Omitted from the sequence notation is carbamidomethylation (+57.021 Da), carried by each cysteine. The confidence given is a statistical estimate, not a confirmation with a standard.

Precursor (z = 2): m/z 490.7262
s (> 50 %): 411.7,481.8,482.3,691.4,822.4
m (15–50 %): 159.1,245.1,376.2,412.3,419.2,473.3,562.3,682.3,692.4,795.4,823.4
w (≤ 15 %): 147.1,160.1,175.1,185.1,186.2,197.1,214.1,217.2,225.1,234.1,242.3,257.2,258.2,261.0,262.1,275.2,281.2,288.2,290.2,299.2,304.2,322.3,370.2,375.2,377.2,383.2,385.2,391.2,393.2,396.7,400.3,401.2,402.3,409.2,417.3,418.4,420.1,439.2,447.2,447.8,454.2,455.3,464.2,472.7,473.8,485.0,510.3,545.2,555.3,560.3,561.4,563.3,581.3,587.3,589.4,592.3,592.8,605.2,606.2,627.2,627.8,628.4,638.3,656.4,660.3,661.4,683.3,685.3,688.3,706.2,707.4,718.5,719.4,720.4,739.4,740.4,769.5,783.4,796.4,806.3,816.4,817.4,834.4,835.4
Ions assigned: y(1) = 147.1; y(2)-H2O = 257.2; y(2)-NH3 = 258.2; y(2) = 275.2; b(3) = 290.2; y(3) = 376.2; y(3) iso1 = 377.2; b(4)-H2O = 401.2; y(6)²⁺ = 411.7; b(4) = 419.2; b(4) iso1 = 420.1; prec-H2O²⁺ = 481.8; y(4) = 562.3; y(4) iso1 = 563.3; b(5)-H2O = 587.3; b(5) = 605.2; b(6)-H2O = 688.3; y(5) = 691.4; y(5) iso1 = 692.4; b(6) = 706.2; b(7)-H2O = 816.4; y(6) = 822.4; y(6) iso1 = 823.4; b(7) = 834.4; b(7) iso1 = 835.4
Possible peptides:
- SAMEWTQK [99%]
Chemical formula: C42H65N11O14S
Error: -5.6 ppm
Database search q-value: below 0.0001
Taxon: Prymnesium parvum
Residues the ladder does not order: S1-A2

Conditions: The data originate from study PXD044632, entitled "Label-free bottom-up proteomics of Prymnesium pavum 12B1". This sample is of Prymnesium parvum origin. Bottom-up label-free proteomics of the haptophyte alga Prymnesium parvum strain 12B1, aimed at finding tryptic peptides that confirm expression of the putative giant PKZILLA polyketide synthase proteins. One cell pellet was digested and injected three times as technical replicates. Recorded for this sample: strain: 12B1; material: lyophilized cell pellet; extract: tryptic peptides (urea/SDS lysate). Protease used: trypsin. Fragmentation by CID; spectra measured on Orbitrap Fusion. The fragment scans are low resolution (about ±0.5 m/z).